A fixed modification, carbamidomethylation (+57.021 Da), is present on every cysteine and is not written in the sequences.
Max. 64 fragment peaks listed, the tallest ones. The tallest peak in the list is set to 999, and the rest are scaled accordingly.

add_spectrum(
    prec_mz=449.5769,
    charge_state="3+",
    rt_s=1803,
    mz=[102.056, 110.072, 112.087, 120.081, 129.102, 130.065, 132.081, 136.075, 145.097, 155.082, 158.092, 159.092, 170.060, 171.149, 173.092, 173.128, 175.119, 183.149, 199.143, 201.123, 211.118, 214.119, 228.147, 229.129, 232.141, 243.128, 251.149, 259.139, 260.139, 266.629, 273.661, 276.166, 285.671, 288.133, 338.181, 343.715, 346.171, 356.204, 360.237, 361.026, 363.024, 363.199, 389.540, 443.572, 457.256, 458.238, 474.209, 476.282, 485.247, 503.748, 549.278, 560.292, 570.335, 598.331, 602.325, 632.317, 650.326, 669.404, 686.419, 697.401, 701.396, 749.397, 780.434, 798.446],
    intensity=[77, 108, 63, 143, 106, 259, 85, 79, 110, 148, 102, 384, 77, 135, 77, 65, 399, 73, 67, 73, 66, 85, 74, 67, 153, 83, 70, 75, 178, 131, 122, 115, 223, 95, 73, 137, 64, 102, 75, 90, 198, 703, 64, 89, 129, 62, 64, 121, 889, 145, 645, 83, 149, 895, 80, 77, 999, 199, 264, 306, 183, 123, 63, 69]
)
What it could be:
1) ARQELVTWSTR, secure
Molecular formula: C58H95N19O18
Calculated mass: 1345.7102 Da
Explained intensity: 66%
Backbone bonds with an ion: 9 of 10
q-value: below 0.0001
Protein: Heptaprenyl diphosphate synthase component II (HEPPP synthase subunit 2) (FRAAL1046, Q0RRV4)
Residues: 257-267
Species: Frankia alni
Measured neutral mass: 1345.709 Da
Order not fixed by the main ion series: A1-R2
Identified fragments: 102.056 is immonium E; 112.087 is immonium R-NH3; 158.092 is y1-NH3; 159.092 is immonium W; 173.128 is VT-CO internal; 175.119 is y1; 201.123 is VT internal; 211.118 is b2-NH3; 228.147 is b2; 243.128 is b4++; 259.139 is y2-NH3; 260.139 is TW-CO internal; 266.629 is y4-NH3++; 276.166 is y2; 288.133 is TW internal; 346.171 is y3-NH3; 356.204 is b3; 363.199 is y3; 443.572 is parent-H2O+++; 485.247 is b4; 549.278 is y4; 560.292 is y9++; 570.335 is a5; 598.331 is b5; 632.317 is y5-H2O; 650.326 is y5; 669.404 is a6; 697.401 is b6; 749.397 is y6; 780.434 is b7-H2O; 798.446 is b7

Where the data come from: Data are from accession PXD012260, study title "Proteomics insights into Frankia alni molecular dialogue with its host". Derived from Frankia alni ACN14a. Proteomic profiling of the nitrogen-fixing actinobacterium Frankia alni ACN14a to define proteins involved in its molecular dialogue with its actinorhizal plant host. Recorded for this sample: strain: ACN14a. The digestion used trypsin. Acquisition was done on Q Exactive.